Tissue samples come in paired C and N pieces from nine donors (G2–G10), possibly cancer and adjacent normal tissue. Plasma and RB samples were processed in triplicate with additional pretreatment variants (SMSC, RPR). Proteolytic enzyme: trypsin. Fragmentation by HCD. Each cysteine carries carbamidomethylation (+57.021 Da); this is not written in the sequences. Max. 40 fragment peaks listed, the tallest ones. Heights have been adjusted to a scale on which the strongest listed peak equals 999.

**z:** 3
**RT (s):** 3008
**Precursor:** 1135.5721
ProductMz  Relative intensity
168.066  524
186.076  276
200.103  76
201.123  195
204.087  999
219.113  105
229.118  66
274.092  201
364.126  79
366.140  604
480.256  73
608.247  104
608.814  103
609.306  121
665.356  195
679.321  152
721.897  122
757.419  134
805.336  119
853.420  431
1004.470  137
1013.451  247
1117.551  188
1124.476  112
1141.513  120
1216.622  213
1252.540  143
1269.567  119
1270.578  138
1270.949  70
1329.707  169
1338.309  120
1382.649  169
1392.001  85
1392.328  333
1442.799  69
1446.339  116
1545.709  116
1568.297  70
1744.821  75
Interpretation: DLGEENFKALVLIAFAQYLQQCPFED(-h2o)HVK
Confidence: 0.85
Modifications: dehydration on D26; Calculated monoisotopic mass: 3403.6911 Da; Share of listed intensity explained: 53%; Order not fixed by the main ion series: D1-L2, G3-F7, K8-A9, A16-Q17, P23-F24, D26-K29
Fragment ions:
y7	853.420
y8	1013.451
b11	1216.622
b12^2+	665.356
a2	201.123
b10	1117.551
b12	1329.707
y11	1382.649
y10-NH3	1252.540
y10 13C	1270.578
b9	1004.470
b14^2+	757.419
b13^2+	721.897
y5	609.306
y9	1141.513
b7	805.336
y10	1269.567
y12	1545.709
y9-NH3	1124.476
internal AF	219.113
internal PFED(-h2o)H	608.247
b11^2+	608.814
internal ED(-h2o)H	364.126
internal AQ	200.103
y14	1744.821
y4	480.256
b13	1442.799
b2	229.118